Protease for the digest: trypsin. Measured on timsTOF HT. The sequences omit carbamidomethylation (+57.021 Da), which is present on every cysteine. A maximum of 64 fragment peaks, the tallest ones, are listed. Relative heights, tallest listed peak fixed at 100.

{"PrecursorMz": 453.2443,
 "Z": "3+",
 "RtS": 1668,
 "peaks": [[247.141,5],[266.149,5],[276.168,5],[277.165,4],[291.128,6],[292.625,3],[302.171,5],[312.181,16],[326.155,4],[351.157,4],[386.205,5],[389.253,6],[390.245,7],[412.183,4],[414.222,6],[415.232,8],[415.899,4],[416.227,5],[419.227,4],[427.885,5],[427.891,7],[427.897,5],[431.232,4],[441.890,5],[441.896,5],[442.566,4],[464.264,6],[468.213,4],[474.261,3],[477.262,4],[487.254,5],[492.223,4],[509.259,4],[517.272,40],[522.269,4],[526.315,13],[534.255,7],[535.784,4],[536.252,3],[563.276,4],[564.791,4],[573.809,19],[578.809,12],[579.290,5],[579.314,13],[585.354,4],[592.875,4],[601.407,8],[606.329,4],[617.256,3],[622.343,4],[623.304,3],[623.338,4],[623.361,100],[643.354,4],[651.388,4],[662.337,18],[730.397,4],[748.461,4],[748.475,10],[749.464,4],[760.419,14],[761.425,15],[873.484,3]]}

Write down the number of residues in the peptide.
11 residues in total.

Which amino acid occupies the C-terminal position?
Arginine, symbol R.

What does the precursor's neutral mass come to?
The neutral mass is 1356.711 Da, from (m/z − 1.00728) × 3.

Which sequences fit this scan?
NPICLHPHITR (prob. 0.99)

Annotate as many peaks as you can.
276.168: y2 | 312.181: y5++ | 389.253: y3 | 415.232: y10+++ | 517.272: y8++ | 526.315: y4 | 573.809: y9++ | 606.329: y5-NH3 | 622.343: y10++ | 623.361: y5 | 760.419: y6